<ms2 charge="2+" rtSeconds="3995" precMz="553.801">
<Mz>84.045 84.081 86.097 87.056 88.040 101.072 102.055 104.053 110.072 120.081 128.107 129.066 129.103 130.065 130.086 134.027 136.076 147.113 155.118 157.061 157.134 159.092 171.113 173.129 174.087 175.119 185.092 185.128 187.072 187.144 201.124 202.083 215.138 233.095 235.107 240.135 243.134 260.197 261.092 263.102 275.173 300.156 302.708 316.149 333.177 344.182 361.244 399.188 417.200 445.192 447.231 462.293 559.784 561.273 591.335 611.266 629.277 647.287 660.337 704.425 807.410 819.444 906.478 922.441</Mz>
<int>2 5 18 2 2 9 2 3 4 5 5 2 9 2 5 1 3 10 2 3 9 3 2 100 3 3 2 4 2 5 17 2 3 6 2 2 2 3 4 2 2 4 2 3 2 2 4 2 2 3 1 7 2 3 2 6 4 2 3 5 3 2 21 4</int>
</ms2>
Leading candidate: TVSDLETTIK - 0.99
PTMs: none; Elemental formula: C47H83N11O19; Monoisotopic mass: 1105.5867 Da; Intensity explained: 65%; Protein's organism: Caenorhabditis elegans; Neutral mass: 1105.587 Da; Order not shown by the fragments: T1-V2
Peak labels:
147.113  y1
260.197  y2
361.244  y3
462.293  y4
591.335  y5
704.425  y6
819.444  y7
906.478  y8
201.124  b2
129.103  y1-18
130.086  y1-17
173.129  a2
187.144  internal TI-28
215.138  internal TI
243.134  internal LE
316.149  internal SDL
344.182  internal LET
445.192  internal SDLE
84.045  imm. E-18
84.081  imm. K-17
86.097  imm. L/I
88.040  imm. D
102.055  imm. E

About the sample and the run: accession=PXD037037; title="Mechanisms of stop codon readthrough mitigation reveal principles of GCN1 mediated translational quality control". The study's record names Caenorhabditis elegans and Homo sapiens. Proteolysis was carried out with trypsin. Peptides were fragmented with HCD and the spectra were recorded on Q Exactive HF.